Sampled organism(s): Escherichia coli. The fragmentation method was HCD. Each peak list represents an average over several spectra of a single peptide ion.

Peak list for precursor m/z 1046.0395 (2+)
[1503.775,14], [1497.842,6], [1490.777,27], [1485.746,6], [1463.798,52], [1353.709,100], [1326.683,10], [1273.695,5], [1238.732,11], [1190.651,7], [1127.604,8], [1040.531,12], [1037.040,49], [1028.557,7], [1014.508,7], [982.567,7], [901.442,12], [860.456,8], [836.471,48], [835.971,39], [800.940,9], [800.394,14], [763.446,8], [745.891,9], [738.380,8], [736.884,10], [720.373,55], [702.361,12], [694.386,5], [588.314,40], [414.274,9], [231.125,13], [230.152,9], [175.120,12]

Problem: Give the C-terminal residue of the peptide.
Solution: Arginine, R.

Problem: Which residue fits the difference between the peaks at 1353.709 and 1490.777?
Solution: The gap is 137.068, which matches histidine (H), residue mass 137.059.

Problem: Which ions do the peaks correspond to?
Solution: [(175.12, "y1+ +R"), (588.31, "y5+"), (800.39, "y7+ +PD"), (901.44, "y8+ +T"), (1127.60, "y10+ +LI"), (1353.71, "y12+ +PE"), (1490.78, "y13+ +H"), (745.89, "y13++"), (860.46, "y15++ +TK"), (738.38, "b6+"), (1190.65, "b10+"), (1503.78, "b13+ +TPD"), (736.88, "y13-H2O++"), (800.94, "y14-H2O++"), (720.37, "b6-H2O+"), (1273.70, "b11-H2O+"), (1485.75, "b13-H2O+"), (1037.04, "precursor-H2O++"), (230.15, "internal TK")]

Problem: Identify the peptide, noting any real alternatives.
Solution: ELETKHPELITPDSPTQR, probability 99%

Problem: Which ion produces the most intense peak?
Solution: m/z 1353.709 is labelled y12+, which refers to the last 12 residues (PELITPDSPTQR), charge 1+.